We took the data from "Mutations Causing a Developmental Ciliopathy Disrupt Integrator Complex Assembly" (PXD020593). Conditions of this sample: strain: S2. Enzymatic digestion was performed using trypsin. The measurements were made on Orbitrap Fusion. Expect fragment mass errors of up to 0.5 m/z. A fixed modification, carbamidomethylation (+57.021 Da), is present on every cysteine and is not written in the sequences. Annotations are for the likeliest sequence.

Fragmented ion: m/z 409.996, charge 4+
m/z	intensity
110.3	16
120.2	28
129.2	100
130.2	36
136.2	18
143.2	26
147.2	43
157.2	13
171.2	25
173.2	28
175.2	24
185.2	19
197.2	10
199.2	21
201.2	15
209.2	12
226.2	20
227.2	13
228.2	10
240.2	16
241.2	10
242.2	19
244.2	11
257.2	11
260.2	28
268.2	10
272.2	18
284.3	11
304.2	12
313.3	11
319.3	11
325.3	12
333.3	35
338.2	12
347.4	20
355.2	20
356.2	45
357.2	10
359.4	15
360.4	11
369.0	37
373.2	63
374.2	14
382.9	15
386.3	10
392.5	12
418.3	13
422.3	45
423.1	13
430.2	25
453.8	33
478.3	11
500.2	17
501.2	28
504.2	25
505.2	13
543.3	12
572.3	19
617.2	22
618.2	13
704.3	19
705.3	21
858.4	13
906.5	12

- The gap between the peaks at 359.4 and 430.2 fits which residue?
  They sit 70.8 apart, and that matches alanine (A) (residue mass 71.0).

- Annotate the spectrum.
  147.2 = y1 +K | 260.2 = y2 +L | 359.4 = y3 +V | 430.2 = y4 +A | 501.2 = y5 +A | 572.3 = y6 +A | 422.3 = y12³⁺ | 373.2 = b3 +KED | 240.2 = b2-H2O | 356.2 = b9³⁺ or b3-NH3 | 374.2 = b3 M+1

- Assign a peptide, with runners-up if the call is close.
  KEDPKKPELAAAVLK
Assignment confidence: 0.99
Other possibilities: none found